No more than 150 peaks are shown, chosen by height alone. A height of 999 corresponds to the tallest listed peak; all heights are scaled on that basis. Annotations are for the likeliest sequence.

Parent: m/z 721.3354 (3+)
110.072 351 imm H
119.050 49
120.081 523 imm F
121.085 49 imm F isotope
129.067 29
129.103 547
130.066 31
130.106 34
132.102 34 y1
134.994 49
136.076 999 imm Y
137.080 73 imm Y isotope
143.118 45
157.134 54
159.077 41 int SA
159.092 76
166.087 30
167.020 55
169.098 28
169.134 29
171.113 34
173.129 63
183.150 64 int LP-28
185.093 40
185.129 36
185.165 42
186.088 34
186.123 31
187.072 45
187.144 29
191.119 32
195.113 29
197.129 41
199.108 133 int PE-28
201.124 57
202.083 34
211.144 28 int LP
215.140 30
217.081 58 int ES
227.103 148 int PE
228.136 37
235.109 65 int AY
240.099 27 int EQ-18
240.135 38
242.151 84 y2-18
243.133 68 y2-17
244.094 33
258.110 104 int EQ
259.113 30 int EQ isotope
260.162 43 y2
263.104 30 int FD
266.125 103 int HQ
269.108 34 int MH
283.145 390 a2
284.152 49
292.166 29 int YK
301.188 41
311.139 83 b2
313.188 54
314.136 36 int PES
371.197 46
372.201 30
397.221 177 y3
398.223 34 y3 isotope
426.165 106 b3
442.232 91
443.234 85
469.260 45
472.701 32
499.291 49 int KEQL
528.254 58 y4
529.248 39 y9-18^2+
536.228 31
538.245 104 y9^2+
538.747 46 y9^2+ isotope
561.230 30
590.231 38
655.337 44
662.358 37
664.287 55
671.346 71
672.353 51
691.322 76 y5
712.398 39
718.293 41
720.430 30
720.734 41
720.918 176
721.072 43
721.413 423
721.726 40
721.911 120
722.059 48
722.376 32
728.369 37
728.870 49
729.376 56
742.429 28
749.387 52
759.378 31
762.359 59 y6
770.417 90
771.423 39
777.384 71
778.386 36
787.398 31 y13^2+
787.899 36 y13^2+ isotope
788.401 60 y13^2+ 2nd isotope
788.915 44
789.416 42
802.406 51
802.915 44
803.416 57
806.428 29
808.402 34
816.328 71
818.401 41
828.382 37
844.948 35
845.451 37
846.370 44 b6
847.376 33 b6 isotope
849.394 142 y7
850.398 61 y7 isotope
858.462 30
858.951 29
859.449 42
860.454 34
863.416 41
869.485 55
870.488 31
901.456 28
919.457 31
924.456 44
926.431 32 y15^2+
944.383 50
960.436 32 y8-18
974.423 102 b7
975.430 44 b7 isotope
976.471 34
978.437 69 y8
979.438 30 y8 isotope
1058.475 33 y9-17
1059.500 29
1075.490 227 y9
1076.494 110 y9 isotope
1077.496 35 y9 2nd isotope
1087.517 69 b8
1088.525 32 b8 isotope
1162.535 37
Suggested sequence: YFDYKEQLPESAYMHQL (confident)
Theoretical neutral mass: 2160.9826 Da
From protein: 26S proteasome non-ATPase regulatory subunit 8 (PSMD8, P48556)
Location: 175-191
Observed mass: 2160.984 Da

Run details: Organisms in this study: Escherichia coli and Homo sapiens. Sample conditions: strain: A549; material: cells. The peptides under study were measured in the absence of a protease digestion step. Recorded with HCD fragmentation (instrument: Orbitrap Exploris 480).